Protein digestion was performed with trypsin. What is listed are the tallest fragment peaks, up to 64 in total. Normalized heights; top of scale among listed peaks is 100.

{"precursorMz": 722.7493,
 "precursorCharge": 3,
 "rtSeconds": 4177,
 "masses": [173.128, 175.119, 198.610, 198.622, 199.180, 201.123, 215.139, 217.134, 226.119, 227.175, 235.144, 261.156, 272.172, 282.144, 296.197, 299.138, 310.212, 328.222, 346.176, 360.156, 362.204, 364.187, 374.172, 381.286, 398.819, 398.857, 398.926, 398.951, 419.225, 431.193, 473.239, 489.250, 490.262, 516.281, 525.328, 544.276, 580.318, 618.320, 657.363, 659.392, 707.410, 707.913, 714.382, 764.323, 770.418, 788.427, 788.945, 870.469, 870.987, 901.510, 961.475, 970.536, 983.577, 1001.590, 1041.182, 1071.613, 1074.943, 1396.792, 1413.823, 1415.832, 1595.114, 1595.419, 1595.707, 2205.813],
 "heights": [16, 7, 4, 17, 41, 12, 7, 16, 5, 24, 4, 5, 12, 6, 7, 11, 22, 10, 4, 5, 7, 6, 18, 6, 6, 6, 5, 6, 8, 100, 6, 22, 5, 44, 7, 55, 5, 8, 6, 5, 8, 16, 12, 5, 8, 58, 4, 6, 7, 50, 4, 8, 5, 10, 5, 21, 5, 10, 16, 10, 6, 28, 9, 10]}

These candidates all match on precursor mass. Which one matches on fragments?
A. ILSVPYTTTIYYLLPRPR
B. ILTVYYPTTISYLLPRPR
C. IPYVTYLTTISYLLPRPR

B. The b and y ions that match come to 5 for A, 11 for B and 4 for C.

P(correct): 99%
Peaks accounted for:
175.119 y1
272.172 y2
525.328 y4
1001.590 y8
1413.823 y12
707.410 y12^2
788.945 y13^2
870.469 y14^2
970.536 y16^2
227.175 b2
328.222 b3
983.577 y8-H2O
1396.792 y12-NH3
310.212 b3-H2O
199.180 a2
346.176 TVY-H2O internal
364.187 TVY internal